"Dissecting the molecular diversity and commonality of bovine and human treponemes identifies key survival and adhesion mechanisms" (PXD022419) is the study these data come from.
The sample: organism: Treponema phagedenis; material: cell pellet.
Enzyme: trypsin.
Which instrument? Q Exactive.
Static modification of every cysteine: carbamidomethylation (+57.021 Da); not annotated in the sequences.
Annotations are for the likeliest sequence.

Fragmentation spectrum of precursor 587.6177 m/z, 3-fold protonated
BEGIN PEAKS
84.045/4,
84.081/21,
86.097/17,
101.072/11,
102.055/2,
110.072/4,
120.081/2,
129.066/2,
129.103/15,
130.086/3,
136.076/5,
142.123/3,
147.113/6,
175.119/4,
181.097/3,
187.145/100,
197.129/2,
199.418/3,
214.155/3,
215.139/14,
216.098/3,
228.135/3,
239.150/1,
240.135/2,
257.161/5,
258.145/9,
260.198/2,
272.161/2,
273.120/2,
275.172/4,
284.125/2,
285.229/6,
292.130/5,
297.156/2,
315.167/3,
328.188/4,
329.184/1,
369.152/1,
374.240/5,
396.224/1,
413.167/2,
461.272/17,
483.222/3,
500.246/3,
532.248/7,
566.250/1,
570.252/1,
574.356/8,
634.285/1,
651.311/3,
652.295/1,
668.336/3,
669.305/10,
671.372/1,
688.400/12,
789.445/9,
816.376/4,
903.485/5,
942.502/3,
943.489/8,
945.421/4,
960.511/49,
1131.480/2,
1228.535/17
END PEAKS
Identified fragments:
mz,ion
175.119,y(1)
532.248,y(4)
669.305,y(5)
816.376,y(6)
945.421,y(7)
1131.480,y(9)
566.250,y(9)^2+
1228.535,y(10)
273.120,y(2)-NH3
84.045,E-H2O immonium
84.081,K-NH3 immonium
86.097,L/I immonium
101.072,Q immonium
102.055,E immonium
110.072,H immonium
120.081,F immonium
136.076,Y immonium
Proposed sequence: KYQIPGEEFHQNDR
Certainty: weak
Other contenders: KQYIPGEEFHQNDR [weak]
Measured neutral mass: 1759.831 Da
Likely co-fragmented peptide: TLGNTNLSVQK, charge 2, m/z 587.83; its peaks: y(1) 147.113, b(2) 215.139, b(3) 272.161, y(2) 275.172, y(3) 374.240, y(4) 461.272, y(5) 574.356, y(6) 688.400, y(7) 789.445, y(8) 903.485, y(9) 960.511